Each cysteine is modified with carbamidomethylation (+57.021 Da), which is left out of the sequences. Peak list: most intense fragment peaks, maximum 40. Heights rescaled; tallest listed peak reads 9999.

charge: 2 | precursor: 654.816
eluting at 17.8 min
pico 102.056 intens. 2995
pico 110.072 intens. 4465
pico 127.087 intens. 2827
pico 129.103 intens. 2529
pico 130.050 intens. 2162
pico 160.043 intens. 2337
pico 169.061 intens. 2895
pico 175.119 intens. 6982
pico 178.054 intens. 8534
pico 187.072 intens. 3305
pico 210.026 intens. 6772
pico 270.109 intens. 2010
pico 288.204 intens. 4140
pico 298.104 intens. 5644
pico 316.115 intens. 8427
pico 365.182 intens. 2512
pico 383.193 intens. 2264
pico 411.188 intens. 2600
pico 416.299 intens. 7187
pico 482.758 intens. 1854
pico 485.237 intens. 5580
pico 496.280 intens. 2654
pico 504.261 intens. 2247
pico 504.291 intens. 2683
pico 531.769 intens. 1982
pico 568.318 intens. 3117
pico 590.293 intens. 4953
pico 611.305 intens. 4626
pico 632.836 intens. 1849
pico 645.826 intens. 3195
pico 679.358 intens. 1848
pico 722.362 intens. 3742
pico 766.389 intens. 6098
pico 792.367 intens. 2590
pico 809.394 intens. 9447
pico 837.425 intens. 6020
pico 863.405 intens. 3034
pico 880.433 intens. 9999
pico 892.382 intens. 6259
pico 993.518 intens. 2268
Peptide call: EGEIASSMGTK(carb)R (confidence 75%)
Neutral mass: 1307.617 Da
Labelled peaks:
pico 102.056 intens. 2995 a1
pico 110.072 intens. 4465 ?
pico 127.087 intens. 2827 ?
pico 129.103 intens. 2529 ?
pico 130.050 intens. 2162 ?
pico 160.043 intens. 2337 ?
pico 169.061 intens. 2895 b2-H2O
pico 175.119 intens. 6982 y1
pico 178.054 intens. 8534 ?
pico 187.072 intens. 3305 b2
pico 210.026 intens. 6772 ?
pico 270.109 intens. 2010 ?
pico 288.204 intens. 4140 ?
pico 298.104 intens. 5644 b3-H2O
pico 316.115 intens. 8427 b3
pico 365.182 intens. 2512 ?
pico 383.193 intens. 2264 ?
pico 411.188 intens. 2600 b4-H2O
pico 416.299 intens. 7187 ?
pico 482.758 intens. 1854 ?
pico 485.237 intens. 5580 ?
pico 496.280 intens. 2654 ?
pico 504.261 intens. 2247 ?
pico 504.291 intens. 2683 y4
pico 531.769 intens. 1982 ?
pico 568.318 intens. 3117 ?
pico 590.293 intens. 4953 y11^2+
pico 611.305 intens. 4626 ?
pico 632.836 intens. 1849 ?
pico 645.826 intens. 3195 ?
pico 679.358 intens. 1848 ?
pico 722.362 intens. 3742 y6
pico 766.389 intens. 6098 ?
pico 792.367 intens. 2590 y7-NH3
pico 809.394 intens. 9447 y7
pico 837.425 intens. 6020 ?
pico 863.405 intens. 3034 y8-NH3
pico 880.433 intens. 9999 y8
pico 892.382 intens. 6259 ?
pico 993.518 intens. 2268 y9

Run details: Species of origin: Candidatus Nitrospira inopinata. The enzyme used for digestion was trypsin. The mass spectrometer used was Q Exactive HF, with HCD as the fragmentation method.